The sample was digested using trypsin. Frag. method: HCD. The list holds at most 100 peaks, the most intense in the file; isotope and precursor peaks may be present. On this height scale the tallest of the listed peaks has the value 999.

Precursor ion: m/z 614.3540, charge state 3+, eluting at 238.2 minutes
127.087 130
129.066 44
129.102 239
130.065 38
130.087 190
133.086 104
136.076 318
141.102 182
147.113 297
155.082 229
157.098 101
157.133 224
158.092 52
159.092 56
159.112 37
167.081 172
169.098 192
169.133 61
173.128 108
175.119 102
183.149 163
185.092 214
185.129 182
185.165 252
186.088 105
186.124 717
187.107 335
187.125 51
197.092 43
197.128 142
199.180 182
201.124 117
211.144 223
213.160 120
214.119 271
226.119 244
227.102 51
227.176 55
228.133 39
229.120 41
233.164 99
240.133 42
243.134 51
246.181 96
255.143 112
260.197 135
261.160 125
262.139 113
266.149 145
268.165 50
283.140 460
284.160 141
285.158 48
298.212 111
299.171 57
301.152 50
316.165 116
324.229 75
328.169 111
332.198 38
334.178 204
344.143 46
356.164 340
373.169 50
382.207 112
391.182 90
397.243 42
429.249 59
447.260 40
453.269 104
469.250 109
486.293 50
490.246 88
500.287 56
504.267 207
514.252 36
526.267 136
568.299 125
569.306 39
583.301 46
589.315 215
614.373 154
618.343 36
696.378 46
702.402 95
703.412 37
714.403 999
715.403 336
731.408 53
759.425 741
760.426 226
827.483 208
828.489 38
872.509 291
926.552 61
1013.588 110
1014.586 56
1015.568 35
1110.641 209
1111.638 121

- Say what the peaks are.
  129.10 (y1-H2O), 130.09 (y1-NH3), 147.11 (y1), 186.12 (a2), 187.13 (a2 isotope), 197.09 (b2-NH3), 214.12 (b2), 262.14 (y2), 266.15 (PSV-H2O internal), 283.14 (b3-H2O), 284.16 (PSV internal), 301.15 (b3), 316.17 (SVF-H2O internal), 324.23 (LPL internal), 332.20 (FLA internal), 334.18 (SVF internal), 373.17 (y3-H2O), 382.21 (b4-H2O), 391.18 (y3), 397.24 (PSVL internal), 429.25 (FLAP internal), 447.26 (SVFL internal), 453.27 (PLLE internal), 504.27 (y4), 568.30 (PLLED internal), 569.31 (PLLED internal isotope), 703.41 (a7), 714.40 (y6), 715.40 (y6 isotope), 731.41 (b7), 827.48 (y7), 828.49 (y7 isotope), 926.55 (y8), 1013.59 (y9), 1014.59 (y9 isotope), 1110.64 (y10), 1111.64 (y10 isotope)

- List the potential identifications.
  NVSVFLAPSVLPLLEDK (99%)

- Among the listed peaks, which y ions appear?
  y1, y2, y3, y4, y6, y7, y8, y9 and y10.

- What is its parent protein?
  Adenine nucleotide translocase lysine N-methyltransferase (ANTKMT, Q9BQD7), residues 144 to 160.

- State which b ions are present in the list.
  b2, b3 and b7.